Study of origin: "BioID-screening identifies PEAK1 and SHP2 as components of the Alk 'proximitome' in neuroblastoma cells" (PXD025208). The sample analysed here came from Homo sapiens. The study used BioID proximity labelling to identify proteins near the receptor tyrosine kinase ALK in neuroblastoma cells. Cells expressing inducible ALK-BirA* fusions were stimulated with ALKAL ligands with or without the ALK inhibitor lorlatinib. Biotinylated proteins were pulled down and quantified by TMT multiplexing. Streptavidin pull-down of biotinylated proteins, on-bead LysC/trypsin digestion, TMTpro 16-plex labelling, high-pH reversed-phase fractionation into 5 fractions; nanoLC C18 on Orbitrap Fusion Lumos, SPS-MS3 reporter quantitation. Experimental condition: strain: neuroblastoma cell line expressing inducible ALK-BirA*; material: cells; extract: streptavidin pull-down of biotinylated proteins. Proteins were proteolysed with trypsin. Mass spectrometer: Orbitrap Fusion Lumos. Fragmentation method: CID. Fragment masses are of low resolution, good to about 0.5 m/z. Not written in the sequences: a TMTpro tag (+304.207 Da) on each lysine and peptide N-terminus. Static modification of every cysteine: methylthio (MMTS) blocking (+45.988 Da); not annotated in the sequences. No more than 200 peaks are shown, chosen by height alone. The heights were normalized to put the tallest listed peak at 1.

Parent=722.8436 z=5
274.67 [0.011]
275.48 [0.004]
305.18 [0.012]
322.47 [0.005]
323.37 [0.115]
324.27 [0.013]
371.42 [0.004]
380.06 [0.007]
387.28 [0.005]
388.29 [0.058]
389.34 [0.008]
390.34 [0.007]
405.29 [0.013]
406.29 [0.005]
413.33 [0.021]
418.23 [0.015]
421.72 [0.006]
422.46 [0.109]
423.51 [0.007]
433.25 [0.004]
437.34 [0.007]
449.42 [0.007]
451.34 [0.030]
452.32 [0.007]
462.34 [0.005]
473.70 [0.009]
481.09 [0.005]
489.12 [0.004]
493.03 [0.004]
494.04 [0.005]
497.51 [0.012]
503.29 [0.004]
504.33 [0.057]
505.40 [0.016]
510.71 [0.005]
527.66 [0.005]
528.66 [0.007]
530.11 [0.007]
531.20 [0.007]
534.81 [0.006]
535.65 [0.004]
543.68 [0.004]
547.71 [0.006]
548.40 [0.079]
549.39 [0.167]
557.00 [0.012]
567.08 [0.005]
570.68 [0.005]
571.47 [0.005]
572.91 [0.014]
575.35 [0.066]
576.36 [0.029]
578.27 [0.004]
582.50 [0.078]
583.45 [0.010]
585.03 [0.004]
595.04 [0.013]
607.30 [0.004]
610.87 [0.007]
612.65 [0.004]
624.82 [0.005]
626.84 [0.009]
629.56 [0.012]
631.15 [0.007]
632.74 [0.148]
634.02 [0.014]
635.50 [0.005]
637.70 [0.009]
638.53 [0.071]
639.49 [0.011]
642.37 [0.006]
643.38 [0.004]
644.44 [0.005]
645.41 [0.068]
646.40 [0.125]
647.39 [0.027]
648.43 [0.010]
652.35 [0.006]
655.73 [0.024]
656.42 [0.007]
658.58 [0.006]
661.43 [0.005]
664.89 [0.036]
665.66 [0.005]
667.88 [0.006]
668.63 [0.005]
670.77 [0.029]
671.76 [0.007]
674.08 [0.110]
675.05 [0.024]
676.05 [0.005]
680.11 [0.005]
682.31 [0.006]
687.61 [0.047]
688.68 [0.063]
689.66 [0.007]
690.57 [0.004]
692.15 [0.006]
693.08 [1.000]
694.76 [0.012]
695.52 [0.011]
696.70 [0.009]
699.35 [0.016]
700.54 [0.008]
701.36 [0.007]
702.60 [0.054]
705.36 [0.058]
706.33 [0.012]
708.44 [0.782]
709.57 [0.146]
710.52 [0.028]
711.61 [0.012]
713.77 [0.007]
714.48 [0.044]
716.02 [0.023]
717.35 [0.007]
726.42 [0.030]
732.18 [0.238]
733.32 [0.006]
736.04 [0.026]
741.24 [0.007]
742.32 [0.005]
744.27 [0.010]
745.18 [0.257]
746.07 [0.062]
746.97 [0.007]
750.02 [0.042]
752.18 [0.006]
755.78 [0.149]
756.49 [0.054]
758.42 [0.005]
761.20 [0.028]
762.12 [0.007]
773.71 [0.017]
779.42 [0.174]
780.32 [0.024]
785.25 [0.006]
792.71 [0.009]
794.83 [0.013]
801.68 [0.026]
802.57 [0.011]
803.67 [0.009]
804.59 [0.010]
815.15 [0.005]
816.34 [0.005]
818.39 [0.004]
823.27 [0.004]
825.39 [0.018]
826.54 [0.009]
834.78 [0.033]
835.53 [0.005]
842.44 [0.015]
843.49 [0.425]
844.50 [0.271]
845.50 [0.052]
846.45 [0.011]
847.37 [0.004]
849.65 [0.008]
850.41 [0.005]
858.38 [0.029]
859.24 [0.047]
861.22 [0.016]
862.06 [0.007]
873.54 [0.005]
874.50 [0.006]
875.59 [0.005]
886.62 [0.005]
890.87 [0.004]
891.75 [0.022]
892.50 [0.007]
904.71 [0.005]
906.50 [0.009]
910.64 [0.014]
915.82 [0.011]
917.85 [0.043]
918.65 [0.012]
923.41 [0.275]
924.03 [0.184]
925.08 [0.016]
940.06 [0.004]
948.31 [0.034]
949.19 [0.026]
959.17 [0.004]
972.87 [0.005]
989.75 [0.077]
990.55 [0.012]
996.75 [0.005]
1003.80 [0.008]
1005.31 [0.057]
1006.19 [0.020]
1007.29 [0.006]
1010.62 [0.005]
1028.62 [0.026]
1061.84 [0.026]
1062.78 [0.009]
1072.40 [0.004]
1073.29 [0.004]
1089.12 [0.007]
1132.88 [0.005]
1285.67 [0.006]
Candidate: LSEPKPIFFNLNIAAAKPTPPK
Conf.: 99%
Mods: only the fixed ones | Formula: C146[13C]28H281N31[15N]8O41 | Mass error: +0.3 ppm | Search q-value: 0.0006 | From protein: Protein SON (SON, P18583) | Residues: 2145-2166 | Organism: Homo sapiens | Residues whose order the peaks leave open: L1-K5, P6-I7, F8-L11, P18-T19
Assigned peaks: 451.34 [y1]; 548.40 [y2]; 645.41 [y3]; 323.37 [y3²⁺]; 843.49 [y5]; 422.46 [y5²⁺]; 638.53 [y6²⁺]; 674.08 [y7²⁺]; 745.18 [y9²⁺]; 801.68 [y10²⁺]; 582.50 [b5²⁺]; 687.61 [b7²⁺]; 948.31 [b11²⁺]; 1005.31 [b12²⁺]; 1061.84 [b13²⁺]; 923.41 [b17³⁺]; 452.32 [y1 iso1]; 844.50 [y5 iso1]